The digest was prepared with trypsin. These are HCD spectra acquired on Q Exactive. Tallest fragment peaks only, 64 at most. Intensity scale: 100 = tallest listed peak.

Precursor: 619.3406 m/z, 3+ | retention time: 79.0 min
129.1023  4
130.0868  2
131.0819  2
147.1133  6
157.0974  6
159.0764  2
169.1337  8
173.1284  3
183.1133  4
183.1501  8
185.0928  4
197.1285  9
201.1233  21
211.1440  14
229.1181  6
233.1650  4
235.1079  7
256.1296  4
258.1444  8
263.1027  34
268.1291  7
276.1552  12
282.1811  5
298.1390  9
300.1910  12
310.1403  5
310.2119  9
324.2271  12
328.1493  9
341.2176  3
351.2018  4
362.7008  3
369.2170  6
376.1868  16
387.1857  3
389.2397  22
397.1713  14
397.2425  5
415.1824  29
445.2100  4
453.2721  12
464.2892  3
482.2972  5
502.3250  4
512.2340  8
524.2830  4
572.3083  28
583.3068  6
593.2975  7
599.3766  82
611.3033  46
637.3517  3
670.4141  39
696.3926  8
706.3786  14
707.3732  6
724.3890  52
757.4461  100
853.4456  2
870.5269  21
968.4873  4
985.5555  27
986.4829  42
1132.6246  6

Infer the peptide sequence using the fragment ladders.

The uncharged mass of the precursor at m/z 619.3406 (3+) is 1855.000 Da.

With water plus a proton (19.018) as the starting point, the y ladder from the C-terminus reads:
y1 147.1133: +128.0955 = K
y2 276.1552: +129.0419 = E
y3 389.2397: +113.0845 = L/I
y4 502.3250: +113.0853 = L/I
y5 599.3766: +97.0516 = P
y6 670.4141: +71.0375 = A
y7 757.4461: +87.0320 = S
y8 870.5269: +113.0808 = L/I
y9 985.5555: +115.0286 = D
y10 1132.6246: +147.0691 = F
Whole peptide (MH+) minus the last y ion: 723.38 = a stretch of undetermined residues

Beginning at a proton (1.007), read the b ions from the N-terminus:
b2 185.0928: +184.0855 = a gap consistent with P + S
b4 415.1824: +230.0896 = a gap consistent with E + T, or M + V
b5 512.2340: +97.0516 = P
b6 611.3033: +99.0693 = V
b7 724.3890: +113.0857 = L/I
b9 986.4829: +262.0939 = a gap consistent with D + F, or M + M

What the steps support is {184.0855}{230.0896}PVLFDLSAPLLEK; they leave the rest open. L = Leu or Ile.

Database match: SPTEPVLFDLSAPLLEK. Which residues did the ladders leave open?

184.0855 Da is SP, whose residues add up to 184.085.
230.0896 Da is TE, whose residues add up to 230.090.
The peptide's calculated mass is 1854.998 Da.

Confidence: high
Identified fragments: 147.1133: y(1) | 276.1552: y(2) | 389.2397: y(3) | 502.3250: y(4) | 599.3766: y(5) | 300.1910: y(5)^2+ | 670.4141: y(6) | 757.4461: y(7) | 870.5269: y(8) | 985.5555: y(9) | 1132.6246: y(10) | 185.0928: b(2) | 415.1824: b(4) | 512.2340: b(5) | 611.3033: b(6) | 724.3890: b(7) | 986.4829: b(9) | 129.1023: y(1)-18 | 130.0868: y(1)-17 | 268.1291: b(3)-18 | 397.1713: b(4)-18 | 593.2975: b(6)-18 | 706.3786: b(7)-18 | 853.4456: b(8)-18 | 157.0974: a(2) | 258.1444: a(3) | 387.1857: a(4) | 583.3068: a(6) | 696.3926: a(7) | 131.0819: internal-SA-28 | 159.0764: internal-SA | 169.1337: internal-PV-28 | 173.1284: internal-LS-28 | 183.1133: internal-LS-18 | 183.1501: internal-PL-28 | 197.1285: internal-PV | 201.1233: internal-LS | 211.1440: internal-PL | 229.1181: internal-DL | 235.1079: internal-FD-28 | 256.1296: internal-SAP | 263.1027: internal-FD | 282.1811: internal-APL | 310.1403: internal-PTE-18 | 310.2119: internal-PVL | 324.2271: internal-PLL | 328.1493: internal-PTE | 376.1868: internal-LFD | 453.2721: internal-PLLE | 572.3083: internal-PVLFD | 637.3517: internal-PTEPVL